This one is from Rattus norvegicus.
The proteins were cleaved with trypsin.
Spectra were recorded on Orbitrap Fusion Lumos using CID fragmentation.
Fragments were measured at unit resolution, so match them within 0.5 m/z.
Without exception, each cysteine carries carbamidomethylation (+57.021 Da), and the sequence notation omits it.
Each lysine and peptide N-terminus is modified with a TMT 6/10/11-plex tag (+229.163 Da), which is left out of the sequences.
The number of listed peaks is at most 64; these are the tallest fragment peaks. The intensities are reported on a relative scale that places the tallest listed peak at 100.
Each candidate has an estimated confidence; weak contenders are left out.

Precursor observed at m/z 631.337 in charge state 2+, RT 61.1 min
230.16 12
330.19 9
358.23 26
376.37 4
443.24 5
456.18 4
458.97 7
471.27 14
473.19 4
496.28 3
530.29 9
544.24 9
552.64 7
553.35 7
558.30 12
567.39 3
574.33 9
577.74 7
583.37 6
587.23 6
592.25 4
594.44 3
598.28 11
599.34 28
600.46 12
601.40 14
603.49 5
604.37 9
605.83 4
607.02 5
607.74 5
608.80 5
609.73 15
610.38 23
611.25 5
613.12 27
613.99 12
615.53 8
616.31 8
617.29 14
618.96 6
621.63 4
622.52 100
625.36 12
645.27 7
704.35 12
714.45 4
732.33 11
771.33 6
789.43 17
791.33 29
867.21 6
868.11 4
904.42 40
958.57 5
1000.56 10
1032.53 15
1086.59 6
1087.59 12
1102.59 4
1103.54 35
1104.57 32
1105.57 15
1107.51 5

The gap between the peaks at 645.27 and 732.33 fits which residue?
The residue mass of serine (S) is 87.03, which matches the gap of 87.06.

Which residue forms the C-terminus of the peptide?
The residue is arginine (R).

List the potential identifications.
QLSSSGPNSR
Confidence: 99%

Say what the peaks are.
622.52: precursor-H2O++; 904.42: y9; 791.33: y8; 599.34: y6-H2O; 358.23: b1; 789.43: b6; 471.27: b2; 617.29: y6; 600.46: y6-H2O isotope; 1087.59: b9; 704.35: y7; 558.30: b3; 732.33: b5; 1000.56: b8; 330.19: a1; 530.29: y5 or a3; 645.27: b4; 771.33: b6-H2O; 443.24: a2; 473.19: y4; 714.45: b5-H2O; 456.18: y4-NH3

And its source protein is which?
Extended synaptotagmin-1 (Esyt1, Q9Z1X1), residues 569 to 578.

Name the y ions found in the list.
y4, y6, y7, y8 and y9.